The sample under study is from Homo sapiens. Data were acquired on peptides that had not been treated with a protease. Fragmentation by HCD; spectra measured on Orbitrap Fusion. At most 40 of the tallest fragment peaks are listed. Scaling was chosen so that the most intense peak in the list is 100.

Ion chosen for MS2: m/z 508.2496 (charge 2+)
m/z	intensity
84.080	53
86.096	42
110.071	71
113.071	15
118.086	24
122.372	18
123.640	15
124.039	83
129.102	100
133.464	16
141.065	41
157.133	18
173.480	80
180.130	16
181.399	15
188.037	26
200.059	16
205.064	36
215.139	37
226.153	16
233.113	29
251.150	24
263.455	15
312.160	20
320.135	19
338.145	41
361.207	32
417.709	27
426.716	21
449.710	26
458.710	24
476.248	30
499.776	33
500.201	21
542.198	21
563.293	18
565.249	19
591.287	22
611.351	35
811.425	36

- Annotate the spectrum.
  m/z 118.086: y1
m/z 233.113: y2
m/z 361.207: y3
m/z 611.351: y5
m/z 811.425: y7
m/z 205.064: b2
m/z 542.198: b5
m/z 449.710: b8++
m/z 141.065: b2-CH4SO
m/z 591.287: b6-CH4SO
m/z 476.248: p-CH4SO++
m/z 320.135: int. AEH-H2O
m/z 338.145: int. AEH
m/z 84.080: imm. K-NH3
m/z 86.096: imm. L/I
m/z 110.071: imm. H

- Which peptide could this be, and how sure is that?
  GM[+15.9949]AEHLKDV [0.99]

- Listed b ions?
  b2, b5 and b8.

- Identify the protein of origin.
  Transmembrane protein 208 (TMEM208, Q9BTX3), residues 97 to 105.